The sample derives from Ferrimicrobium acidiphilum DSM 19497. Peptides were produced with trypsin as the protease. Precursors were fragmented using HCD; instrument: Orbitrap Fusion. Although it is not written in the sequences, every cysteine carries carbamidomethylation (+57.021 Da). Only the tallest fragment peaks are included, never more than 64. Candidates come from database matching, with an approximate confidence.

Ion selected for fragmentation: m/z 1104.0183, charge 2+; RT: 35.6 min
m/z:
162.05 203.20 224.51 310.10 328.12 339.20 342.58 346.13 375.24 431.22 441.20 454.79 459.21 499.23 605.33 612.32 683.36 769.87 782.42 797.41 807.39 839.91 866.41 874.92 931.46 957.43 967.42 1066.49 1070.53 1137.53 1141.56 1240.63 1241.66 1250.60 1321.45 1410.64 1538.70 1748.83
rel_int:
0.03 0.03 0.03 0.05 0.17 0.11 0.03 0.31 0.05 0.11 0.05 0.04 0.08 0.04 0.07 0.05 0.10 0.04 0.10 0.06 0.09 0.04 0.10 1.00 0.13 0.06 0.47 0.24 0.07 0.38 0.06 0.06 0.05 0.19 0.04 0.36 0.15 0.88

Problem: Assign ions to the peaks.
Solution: [(328.12, "b(3)-H2O"), (339.20, "int(PLQ)"), (346.13, "b(3)"), (375.24, "y(3)"), (431.22, "a(4)"), (441.20, "b(4)-H2O"), (459.21, "b(4)"), (499.23, "int(PLQC)"), (605.33, "y(5)"), (612.32, "int(PLQCL)"), (683.36, "int(PLQCLA)"), (797.41, "b(7)"), (807.39, "y(7)"), (866.41, "y(15)-NH3²⁺"), (874.92, "y(15)²⁺"), (931.46, "y(16)²⁺"), (957.43, "b(8)"), (967.42, "y(8)"), (1066.49, "y(9)"), (1070.53, "b(9)"), (1137.53, "y(10)"), (1141.56, "b(10)"), (1240.63, "b(11)"), (1250.60, "y(11)"), (1410.64, "y(12)"), (1538.70, "y(13)"), (1748.83, "y(15)")]

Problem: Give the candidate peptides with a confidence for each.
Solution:
#1 ESEIPLQCLAVCSDTEVTR (confidence 99%)